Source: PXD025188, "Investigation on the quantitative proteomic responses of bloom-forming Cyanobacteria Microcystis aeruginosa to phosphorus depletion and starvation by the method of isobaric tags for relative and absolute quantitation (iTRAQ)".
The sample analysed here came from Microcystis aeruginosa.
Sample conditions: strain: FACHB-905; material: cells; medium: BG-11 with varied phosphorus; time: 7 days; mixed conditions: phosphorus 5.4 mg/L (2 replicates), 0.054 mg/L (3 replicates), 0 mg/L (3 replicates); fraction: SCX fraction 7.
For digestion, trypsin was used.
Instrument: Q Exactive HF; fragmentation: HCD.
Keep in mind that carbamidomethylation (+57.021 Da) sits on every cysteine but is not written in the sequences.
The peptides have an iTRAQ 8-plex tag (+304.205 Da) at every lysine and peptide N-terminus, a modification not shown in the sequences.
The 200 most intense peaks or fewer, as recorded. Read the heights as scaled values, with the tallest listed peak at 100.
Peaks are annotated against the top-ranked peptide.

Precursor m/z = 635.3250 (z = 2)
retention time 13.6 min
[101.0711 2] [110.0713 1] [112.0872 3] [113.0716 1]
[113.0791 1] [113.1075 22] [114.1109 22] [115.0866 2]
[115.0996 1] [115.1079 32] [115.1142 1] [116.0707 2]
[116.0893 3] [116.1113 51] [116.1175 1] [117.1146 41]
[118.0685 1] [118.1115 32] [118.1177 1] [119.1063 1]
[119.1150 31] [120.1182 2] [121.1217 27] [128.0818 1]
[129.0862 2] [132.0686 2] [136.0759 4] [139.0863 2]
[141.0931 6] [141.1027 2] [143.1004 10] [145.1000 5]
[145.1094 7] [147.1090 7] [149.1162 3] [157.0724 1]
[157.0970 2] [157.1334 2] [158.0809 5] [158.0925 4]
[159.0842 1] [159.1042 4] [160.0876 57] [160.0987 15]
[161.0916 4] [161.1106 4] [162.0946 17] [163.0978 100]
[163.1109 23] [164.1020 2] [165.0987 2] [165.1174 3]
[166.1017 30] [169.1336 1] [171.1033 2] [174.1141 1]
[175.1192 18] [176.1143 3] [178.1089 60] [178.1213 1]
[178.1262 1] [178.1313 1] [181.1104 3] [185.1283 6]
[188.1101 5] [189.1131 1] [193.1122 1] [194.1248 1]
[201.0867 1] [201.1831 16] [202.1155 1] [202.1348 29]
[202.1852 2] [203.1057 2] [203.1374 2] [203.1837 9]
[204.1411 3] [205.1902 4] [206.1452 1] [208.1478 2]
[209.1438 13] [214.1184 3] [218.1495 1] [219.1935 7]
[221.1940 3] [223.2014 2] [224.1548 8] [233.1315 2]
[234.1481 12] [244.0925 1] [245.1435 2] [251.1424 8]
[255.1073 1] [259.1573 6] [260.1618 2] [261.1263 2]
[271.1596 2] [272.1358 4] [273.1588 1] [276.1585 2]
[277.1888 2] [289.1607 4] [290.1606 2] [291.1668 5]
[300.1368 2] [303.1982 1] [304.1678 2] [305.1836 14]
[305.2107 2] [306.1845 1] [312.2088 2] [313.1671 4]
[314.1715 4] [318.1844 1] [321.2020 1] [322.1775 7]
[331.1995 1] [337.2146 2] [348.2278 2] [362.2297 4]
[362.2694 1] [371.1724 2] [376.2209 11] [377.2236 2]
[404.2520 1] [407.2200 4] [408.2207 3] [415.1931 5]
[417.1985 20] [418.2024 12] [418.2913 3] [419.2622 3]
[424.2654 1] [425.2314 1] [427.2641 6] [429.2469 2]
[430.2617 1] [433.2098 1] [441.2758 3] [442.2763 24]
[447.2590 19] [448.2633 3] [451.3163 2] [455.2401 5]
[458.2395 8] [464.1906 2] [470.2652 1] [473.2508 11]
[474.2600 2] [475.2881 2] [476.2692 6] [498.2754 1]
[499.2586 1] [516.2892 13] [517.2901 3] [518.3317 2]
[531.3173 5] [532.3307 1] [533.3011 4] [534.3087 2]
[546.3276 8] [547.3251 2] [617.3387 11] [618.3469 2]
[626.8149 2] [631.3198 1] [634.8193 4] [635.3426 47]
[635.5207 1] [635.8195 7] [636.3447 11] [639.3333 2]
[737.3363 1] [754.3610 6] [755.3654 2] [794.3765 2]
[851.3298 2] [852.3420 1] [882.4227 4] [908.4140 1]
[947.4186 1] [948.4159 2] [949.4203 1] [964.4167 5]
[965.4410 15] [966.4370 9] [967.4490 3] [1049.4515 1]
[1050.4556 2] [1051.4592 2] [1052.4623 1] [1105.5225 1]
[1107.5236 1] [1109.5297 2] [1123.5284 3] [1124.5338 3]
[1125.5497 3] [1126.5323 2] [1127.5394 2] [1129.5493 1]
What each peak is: 175.1192 (y1) | 289.1607 (y2) | 516.2892 (y4) | 631.3198 (y5) | 794.3765 (y6) | 908.4140 (y7) | 362.2297 (b1) | 476.2692 (b2) | 639.3333 (b3) | 754.3610 (b4) | 882.4227 (b5) | 158.0925 (y1-NH3) | 272.1358 (y2-NH3) | 498.2754 (y4-H2O) | 499.2586 (y4-NH3) | 737.3363 (b4-NH3) | 626.8149 (p-NH3^2) | 101.0711 (imm. Q) | 112.0872 (imm. R-NH3) | 136.0759 (imm. Y) | 305.2107 (cleaved tag) | 113.1075 (reporter) | 114.1109 (reporter) | 115.1079 (reporter) | 115.1142 (reporter) | 116.1113 (reporter) | 116.1175 (reporter) | 117.1146 (reporter) | 118.1115 (reporter) | 118.1177 (reporter) | 119.1063 (reporter) | 119.1150 (reporter) | 120.1182 (reporter) | 121.1217 (reporter) | 517.2901 (y4+i) | 755.3654 (b4+i)
First choice: GNYDQVNR
Chance of being right: 90%
Monoisotopic mass: 1268.6416 Da; Intensity explained: 27%; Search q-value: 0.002; Protein: Threonine synthase (MAE_17060, B0JVJ4); Location: 192-199; Species: Microcystis aeruginosa; Precursor neutral mass: 1268.635 Da; Residues the ladder does not order: none